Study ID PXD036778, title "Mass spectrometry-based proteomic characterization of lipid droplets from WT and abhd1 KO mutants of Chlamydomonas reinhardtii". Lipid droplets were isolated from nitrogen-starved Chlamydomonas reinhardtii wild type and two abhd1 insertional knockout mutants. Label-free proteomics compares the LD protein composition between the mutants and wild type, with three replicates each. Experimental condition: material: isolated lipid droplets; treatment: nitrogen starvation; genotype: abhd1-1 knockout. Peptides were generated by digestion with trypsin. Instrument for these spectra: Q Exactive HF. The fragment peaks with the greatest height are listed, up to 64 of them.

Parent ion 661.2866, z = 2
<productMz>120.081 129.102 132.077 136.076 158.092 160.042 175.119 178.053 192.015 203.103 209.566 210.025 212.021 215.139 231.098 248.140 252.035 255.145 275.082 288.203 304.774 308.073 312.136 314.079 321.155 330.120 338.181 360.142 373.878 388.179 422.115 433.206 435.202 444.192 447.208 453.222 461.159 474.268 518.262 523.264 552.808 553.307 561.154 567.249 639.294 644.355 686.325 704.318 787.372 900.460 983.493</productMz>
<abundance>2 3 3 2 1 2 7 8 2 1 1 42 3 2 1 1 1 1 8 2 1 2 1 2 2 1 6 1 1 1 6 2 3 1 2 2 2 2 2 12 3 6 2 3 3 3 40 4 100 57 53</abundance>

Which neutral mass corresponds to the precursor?
The calculation (m/z − 1.00728) × 2 returns 1320.559 Da.

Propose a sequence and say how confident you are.
NC(+57.02)M(+15.99)ITYANYR
Chance of being right: 99%
Also possible: nothing close

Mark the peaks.
787.37 is y6, 900.46 is y7, 983.49 is y8-CH4SO, 686.33 is y5, 523.26 is y4, 275.08 is b2, 175.12 is y1, 422.12 is b3, 338.18 is y2, 435.20 is y3-NH3, 136.08 is Y immonium, 321.16 is y2-NH3, 215.14 is int(IT), 308.07 is int(C(+57.02)M(+15.99)), 158.09 is y1-NH3

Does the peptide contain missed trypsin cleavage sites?
Zero missed sites.

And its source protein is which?
Terpene cyclase/mutase family member (CHLRE_01g011100v5, A0A2K3E5J2), residues 739 to 748.